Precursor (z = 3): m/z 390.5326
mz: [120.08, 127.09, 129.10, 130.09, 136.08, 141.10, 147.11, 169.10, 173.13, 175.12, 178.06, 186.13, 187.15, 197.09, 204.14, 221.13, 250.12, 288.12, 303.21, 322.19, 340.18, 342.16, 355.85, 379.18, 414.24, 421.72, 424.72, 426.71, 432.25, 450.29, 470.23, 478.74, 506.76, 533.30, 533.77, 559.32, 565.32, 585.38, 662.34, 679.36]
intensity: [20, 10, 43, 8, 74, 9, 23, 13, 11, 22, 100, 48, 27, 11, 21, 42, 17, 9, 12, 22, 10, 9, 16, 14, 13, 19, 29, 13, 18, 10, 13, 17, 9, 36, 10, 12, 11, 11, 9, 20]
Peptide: NVNYNDKFR
Est. probability: 99%
Other possibilities: nothing close
Modified residues: none | Monoisotopic mass: 1168.5625 Da | Precursor mass error: +11.5 ppm | Cleavages seen: 7 of 8 | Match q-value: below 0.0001 | Measured neutral mass: 1168.576 Da | Residues the ladder does not order: N1-V2
Annotated peaks: 175.12 y1 | 322.19 y2 | 450.29 y3 | 565.32 y4 | 679.36 y5 | 340.18 y5++ | 421.72 y6++ | 478.74 y7++ | 470.23 y7-NH3++ | 197.09 b2-NH3 | 186.13 a2 | 120.08 Imm-F | 136.08 Imm-Y

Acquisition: Experimental condition: material: bacterial cells; medium: meat simulation medium; time: exponential growth phase. Digestion enzyme: trypsin. Acquisition details: instrument Q Exactive HF-X, fragmentation HCD.